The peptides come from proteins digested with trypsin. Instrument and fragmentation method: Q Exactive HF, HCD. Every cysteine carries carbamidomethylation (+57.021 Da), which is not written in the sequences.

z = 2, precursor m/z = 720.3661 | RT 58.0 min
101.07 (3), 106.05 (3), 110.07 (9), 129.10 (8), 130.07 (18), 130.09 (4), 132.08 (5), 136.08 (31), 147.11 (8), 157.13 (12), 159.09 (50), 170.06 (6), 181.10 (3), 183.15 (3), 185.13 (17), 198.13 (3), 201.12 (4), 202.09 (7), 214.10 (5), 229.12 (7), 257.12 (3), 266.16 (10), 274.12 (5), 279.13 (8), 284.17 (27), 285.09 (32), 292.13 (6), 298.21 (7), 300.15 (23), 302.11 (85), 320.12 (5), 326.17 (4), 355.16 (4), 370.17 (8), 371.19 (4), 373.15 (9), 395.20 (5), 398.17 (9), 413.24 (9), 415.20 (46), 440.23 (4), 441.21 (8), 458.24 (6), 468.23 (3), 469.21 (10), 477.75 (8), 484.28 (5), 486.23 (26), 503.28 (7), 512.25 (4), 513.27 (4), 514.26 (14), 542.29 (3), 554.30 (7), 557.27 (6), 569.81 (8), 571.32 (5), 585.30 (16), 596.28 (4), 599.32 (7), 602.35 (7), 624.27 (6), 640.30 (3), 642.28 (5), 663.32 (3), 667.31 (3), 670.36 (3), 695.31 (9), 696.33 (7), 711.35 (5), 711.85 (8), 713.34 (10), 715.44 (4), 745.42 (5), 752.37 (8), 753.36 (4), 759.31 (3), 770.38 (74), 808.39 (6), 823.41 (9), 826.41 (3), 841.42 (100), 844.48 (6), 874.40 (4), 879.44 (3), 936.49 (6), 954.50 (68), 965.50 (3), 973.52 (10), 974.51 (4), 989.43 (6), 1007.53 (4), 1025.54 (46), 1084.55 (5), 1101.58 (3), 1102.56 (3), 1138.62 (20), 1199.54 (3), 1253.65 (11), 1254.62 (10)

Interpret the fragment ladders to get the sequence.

Precursor m/z 720.3661 at 2+ works out to 1438.718 Da neutral mass.

Starting from water plus a proton (19.018), the y series reads from the C-terminus:
y1 147.11: +128.09 = K
y2 284.17: +137.06 = H
y4 514.26: +230.09 = possibly E + T, or M + V
y5 585.30: +71.04 = A
y7 770.38: +185.08 = possibly A + N, or G + Q
y8 841.42: +71.04 = A
y9 954.50: +113.08 = L/I
y10 1025.54: +71.04 = A
y11 1138.62: +113.08 = L/I
y12 1253.65: +115.03 = D
From the final y ion to the whole peptide (MH+): 186.07 = W

The b series goes from the N-terminus, and its starting value is a proton (1.007):
b2 302.11: +301.10 = possibly D + W
b3 415.20: +113.09 = L/I
b4 486.23: +71.03 = A
b5 599.32: +113.09 = L/I
b6 670.36: +71.04 = A

What the steps support is WDLALA[185.08]A[230.09]HK; they leave the rest open. Read L as L or I.

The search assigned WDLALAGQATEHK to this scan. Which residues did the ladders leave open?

185.08 Da is GQ, whose residues add up to 185.080.
230.09 Da is TE, whose residues add up to 230.090.
Whole peptide: calculated 1438.720 Da, measured 1438.718.

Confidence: 0.99
Fragment assignments:
y1 147.11
y2 284.17
y4 514.26
y5 585.30
y7 770.38
y8 841.42
y9 954.50
y9²⁺ 477.75
y10 1025.54
y10²⁺ 513.27
y11 1138.62
y11²⁺ 569.81
y12 1253.65
b2 302.11
b3 415.20
b4 486.23
b5 599.32
b6 670.36
y1-H2O 129.10
y1-NH3 130.09
y2-H2O 266.16
y3-H2O 395.20
y6-NH3 696.33
y7-H2O 752.37
y7-NH3 753.36
y8-H2O 823.41
y9-H2O 936.49
y10-H2O 1007.53
b4-H2O 468.23
a2 274.12
a4 458.24
a5 571.32
precursor-H2O²⁺ 711.35
precursor-NH3²⁺ 711.85
internal-LA-CO 157.13
internal-LA 185.13
internal-DL-CO 201.12
internal-DL 229.12
internal-AGQ 257.12
internal-LAL 298.21
internal-DLA 300.15
internal-DLAL 413.24
imm. Q 101.07
imm. H 110.07
imm. W 159.09